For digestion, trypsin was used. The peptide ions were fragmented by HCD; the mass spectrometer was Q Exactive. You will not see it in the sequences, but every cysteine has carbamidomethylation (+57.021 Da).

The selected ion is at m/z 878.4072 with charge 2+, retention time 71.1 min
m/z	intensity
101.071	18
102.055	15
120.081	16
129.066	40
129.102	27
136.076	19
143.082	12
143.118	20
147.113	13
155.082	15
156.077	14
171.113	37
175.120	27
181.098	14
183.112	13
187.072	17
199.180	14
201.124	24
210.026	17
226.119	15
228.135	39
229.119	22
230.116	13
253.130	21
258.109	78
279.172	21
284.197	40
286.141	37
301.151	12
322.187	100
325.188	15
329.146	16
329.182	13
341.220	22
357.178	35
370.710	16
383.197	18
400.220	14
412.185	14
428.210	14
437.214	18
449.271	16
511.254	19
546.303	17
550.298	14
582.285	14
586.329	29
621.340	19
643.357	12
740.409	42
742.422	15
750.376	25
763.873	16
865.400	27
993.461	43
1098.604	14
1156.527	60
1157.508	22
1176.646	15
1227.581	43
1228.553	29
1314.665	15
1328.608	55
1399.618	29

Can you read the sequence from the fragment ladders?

Given a precursor m/z of 878.4072 and a charge of 2+, the neutral mass equals 1754.800 Da.

y series, reading in from the C-terminus, initial value water plus a proton (19.018):
y1 175.120: +156.102 = R
y2 322.187: +147.067 = F
y3 437.214: +115.027 = D
y4 550.298: +113.084 = L/I
y5 621.340: +71.042 = A
y6 750.376: +129.036 = E
y7 865.400: +115.024 = D
y8 993.461: +128.061 = Q
y9 1156.527: +163.066 = Y
y10 1227.581: +71.054 = A
From the last y ion to the whole peptide (MH+): 528.23 = unidentified residues

The b series is read from the N-terminus and starts from a proton (1.007):
b? 129.066: +128.059 = tentatively Q, or A + G, order unknown
b? 258.109: +129.043 = E
b? 357.178: +99.069 = V
b? 428.210: +71.032 = A

Between the cleavages of b 428.210 and y 1227.581, by the precursor mass: 101.02 = T

Result: <128.059>EVATAYQDEALDFR, incomplete where a mass is shown. L is written for L/I.

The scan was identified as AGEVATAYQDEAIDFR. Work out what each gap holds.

AG weighs 128.059, for the gap of 128.059.
Total: 1754.811 Da calculated, 1754.800 Da from the precursor.

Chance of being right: 0.90
Peak identities: a2 at 101.071, immonium E at 102.055, immonium F at 120.081, b2 at 129.066, immonium Y at 136.076, internal VA-CO at 143.118, internal VA at 171.113, y1 at 175.120, internal GE at 187.072, internal EV-CO at 201.124, internal EV at 229.119, a3 at 230.116, b3 at 258.109, internal GEV at 286.141, y2 at 322.187, a4 at 329.182, b4 at 357.178, a5 at 400.220, b5 at 428.210, y3 at 437.214, b6-H2O at 511.254, y4 at 550.298, b7-H2O at 582.285, y5 at 621.340, y6 at 750.376, y7 at 865.400, y8 at 993.461, y9 at 1156.527, y10 at 1227.581, y11 at 1328.608